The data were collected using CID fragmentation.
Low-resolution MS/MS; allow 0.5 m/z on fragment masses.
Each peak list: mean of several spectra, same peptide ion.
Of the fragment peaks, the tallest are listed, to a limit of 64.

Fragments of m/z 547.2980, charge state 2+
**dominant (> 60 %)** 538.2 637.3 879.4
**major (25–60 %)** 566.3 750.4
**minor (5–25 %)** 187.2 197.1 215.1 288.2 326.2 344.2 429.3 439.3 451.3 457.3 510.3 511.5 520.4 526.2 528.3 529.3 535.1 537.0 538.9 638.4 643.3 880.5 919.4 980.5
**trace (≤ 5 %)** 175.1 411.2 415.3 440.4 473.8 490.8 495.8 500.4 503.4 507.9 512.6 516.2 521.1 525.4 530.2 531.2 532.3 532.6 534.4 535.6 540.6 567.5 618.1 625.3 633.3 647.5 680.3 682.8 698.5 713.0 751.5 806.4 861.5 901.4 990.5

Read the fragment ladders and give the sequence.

The precursor sits at m/z 547.2980 with charge 2+, so the neutral mass is 1092.581 Da.

Reading from the C-terminal end, the y series starts at water plus a proton (19.018):
y1 175.1: +156.1 = R
y2 288.2: +113.1 = L/I
y3 451.3: +163.1 = Y
y4 566.3: +115.0 = D
y5 637.3: +71.0 = A
y6 750.4: +113.1 = L/I
y7 879.4: +129.0 = E
y8 980.5: +101.1 = T
From the last y ion up to MH+: 113.1 = L/I

b ladder, starting at 1.007 for a proton, read from the N-terminus:
b2 215.1: +214.1 = a gap that may be D + V, or L/I + T (this step gives no order)
b3 344.2: +129.1 = E
b4 457.3: +113.1 = L/I
b5 528.3: +71.0 = A
b6 643.3: +115.0 = D
b7 806.4: +163.1 = Y
b8 919.4: +113.0 = L/I
From the last b ion to the whole peptide (MH+ - H2O): 156.2 = R

Assigned peptide LTEIADYLR, theoretical mass 1092.582 Da. The mass differences alone cannot distinguish L from I.

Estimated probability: 99%
Fragment assignments: 175.1 y1, 187.2 a2, 197.1 b2-H2O, 215.1 b2, 288.2 y2, 326.2 b3-H2O, 344.2 b3, 429.3 a4, 439.3 b4-H2O, 451.3 y3, 457.3 b4, 510.3 b5-H2O, 528.3 b5, 538.2 parent-H2O^2, 566.3 y4, 625.3 b6-H2O, 637.3 y5, 638.4 y5 M+1, 643.3 b6, 750.4 y6, 751.5 y6 M+1, 806.4 b7, 861.5 y7-H2O, 879.4 y7, 880.5 y7 M+1, 901.4 b8-H2O, 919.4 b8, 980.5 y8